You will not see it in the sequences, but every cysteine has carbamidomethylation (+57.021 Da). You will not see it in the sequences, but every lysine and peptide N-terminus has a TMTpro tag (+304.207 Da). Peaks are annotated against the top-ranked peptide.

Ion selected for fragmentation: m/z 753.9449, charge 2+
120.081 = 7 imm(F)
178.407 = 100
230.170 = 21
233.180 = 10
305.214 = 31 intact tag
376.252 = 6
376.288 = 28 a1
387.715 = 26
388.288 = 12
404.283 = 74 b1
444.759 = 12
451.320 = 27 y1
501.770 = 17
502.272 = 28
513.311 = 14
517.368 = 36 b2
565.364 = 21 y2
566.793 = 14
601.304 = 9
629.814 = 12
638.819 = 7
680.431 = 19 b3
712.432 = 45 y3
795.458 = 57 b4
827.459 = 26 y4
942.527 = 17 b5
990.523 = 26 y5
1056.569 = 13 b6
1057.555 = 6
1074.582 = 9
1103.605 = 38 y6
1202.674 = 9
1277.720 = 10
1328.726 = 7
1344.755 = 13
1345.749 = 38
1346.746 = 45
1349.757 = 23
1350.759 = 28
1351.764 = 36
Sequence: VLYDFNK
Certainty: very high
Other possibilities: none
PTMs: only the fixed ones; Elemental formula: C59[13C]14H113N11[15N]4O18; Calculated monoisotopic mass: 1505.8739 Da; Explained intensity: 48%; Cleavages seen: 6 of 6; Protein: U3 small nucleolar ribonucleoprotein protein MPP10 (MPHOSPH10, O00566); Protein positions: 45-51; Organism: Homo sapiens; Measured neutral mass: 1505.875 Da; Order not shown by the fragments: none

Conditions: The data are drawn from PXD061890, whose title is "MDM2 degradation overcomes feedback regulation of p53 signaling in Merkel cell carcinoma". The sample derives from Homo sapiens. The proteins were cleaved with trypsin. Instrument = Orbitrap Fusion Lumos; fragmentation = HCD.